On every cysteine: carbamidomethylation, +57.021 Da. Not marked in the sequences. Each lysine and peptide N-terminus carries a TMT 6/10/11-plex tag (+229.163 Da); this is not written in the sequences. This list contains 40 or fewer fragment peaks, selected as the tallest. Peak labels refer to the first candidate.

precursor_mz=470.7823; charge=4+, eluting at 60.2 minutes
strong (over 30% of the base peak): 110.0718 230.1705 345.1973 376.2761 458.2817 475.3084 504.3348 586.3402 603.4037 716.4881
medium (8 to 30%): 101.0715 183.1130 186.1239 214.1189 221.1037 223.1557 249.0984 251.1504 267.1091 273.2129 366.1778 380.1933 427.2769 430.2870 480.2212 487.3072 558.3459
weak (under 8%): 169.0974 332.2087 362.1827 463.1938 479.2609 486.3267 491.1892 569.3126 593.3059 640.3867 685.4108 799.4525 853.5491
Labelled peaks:
* 376.2761 = y1 +K
* 504.3348 = y2 +Q
* 603.4037 = y3 +V
* 716.4881 = y4 +L
* 853.5491 = y5 +H
* 427.2769 = y5²⁺
* 345.1973 = b1 +D
* 458.2817 = b2 +L
* 586.3402 = b3 +Q
* 685.4108 = b4 +V
* 799.4525 = b5 +N
* 486.3267 = y2-H2O
* 487.3072 = y2-NH3
* 569.3126 = b3-NH3
* 430.2870 = a2
* 558.3459 = a3
* 186.1239 = int VN-CO
* 214.1189 = int VN
* 223.1557 = int HL-CO
* 249.0984 = int EH-H2O
* 251.1504 = int HL
* 267.1091 = int EH
* 362.1827 = int EHL-H2O
* 366.1778 = int VEH
* 380.1933 = int EHL
* 479.2609 = int VEHL
* 480.2212 = int NVEH
* 101.0715 = imm(Q)
* 110.0718 = imm(H)
* 230.1705 = tag ion
Ranking:
#1 DLQVNVEHLVQK [99%]
Modified residues: only the fixed ones; Monoisotopic mass: 1879.0933 Da; Explained intensity: 86%; Bond coverage: 10 of 11; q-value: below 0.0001; Protein: ATP-dependent 6-phosphofructokinase, muscle type (Pfkm, P47857); Position in protein: 604-615; Observed mass: 1879.100 Da; Order not fixed by the main ion series: V6-E7

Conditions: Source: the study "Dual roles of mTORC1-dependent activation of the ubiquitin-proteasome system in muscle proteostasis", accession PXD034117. Taxon: Mus musculus. Experimental condition: material: skeletal muscle. Proteins were proteolysed with trypsin. The experiment used Q Exactive HF as its mass spectrometer.